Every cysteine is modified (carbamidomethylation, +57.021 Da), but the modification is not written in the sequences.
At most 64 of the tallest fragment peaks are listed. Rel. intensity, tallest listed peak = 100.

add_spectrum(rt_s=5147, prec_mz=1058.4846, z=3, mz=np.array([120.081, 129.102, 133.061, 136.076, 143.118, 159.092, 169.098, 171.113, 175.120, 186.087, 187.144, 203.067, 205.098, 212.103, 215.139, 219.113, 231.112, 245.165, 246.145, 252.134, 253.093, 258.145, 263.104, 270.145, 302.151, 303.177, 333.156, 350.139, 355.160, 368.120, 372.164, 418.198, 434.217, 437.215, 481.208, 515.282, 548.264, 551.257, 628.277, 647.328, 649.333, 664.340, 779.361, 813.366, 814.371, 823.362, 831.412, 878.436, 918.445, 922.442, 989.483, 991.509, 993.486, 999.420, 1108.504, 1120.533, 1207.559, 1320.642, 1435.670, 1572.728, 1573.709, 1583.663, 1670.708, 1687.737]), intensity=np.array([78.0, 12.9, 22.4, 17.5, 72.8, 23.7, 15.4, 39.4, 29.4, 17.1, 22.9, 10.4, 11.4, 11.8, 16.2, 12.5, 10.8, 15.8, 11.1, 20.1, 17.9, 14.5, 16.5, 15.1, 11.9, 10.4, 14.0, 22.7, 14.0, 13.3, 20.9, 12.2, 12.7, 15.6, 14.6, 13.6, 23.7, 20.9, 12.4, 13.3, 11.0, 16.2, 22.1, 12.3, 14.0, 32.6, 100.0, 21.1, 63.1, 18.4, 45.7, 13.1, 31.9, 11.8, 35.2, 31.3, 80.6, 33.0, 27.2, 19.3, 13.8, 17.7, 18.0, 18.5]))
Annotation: 175.120: y1; 303.177: y3; 434.217: y4; 548.264: y5; 647.328: y6; 831.412: y8; 918.445: y9; 989.483: y10; 1120.533: y11; 1207.559: y12; 1320.642: y13; 1435.670: y14; 1572.728: y15; 1687.737: y16; 171.113: b2; 258.145: b3; 1670.708: y16-NH3; 355.160: b4-H2O; 143.118: a2; 186.087: internal GQ; 203.067: internal SD; 219.113: internal FA; 253.093: internal DH; 263.104: internal DF; 333.156: internal GQF; 368.120: internal DHD; 372.164: internal WGQ; 481.208: internal IDHD; 120.081: F immonium; 136.076: Y immonium; 159.092: W immonium
First choice: GLSDFATYWGQFIDHDISMASPSVNMGAR, probability 99%
Formula: C140H205N37O44S2; Theoretical neutral mass: 3172.4383 Da; Precursor mass error: -2.0 ppm; Share of listed intensity explained: 62%; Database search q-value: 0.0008; Source protein: Peroxidase (PROFUN_02873, A0A2P6NRY4); Organism: Planoprotostelium fungivorum

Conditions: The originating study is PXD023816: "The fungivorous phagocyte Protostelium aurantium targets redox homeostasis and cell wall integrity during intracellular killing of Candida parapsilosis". Organisms in this study: Lodderomyces parapsilosis and Planoprotostelium fungivorum. Proteolysis was carried out with trypsin. Spectrometer: Q Exactive HF.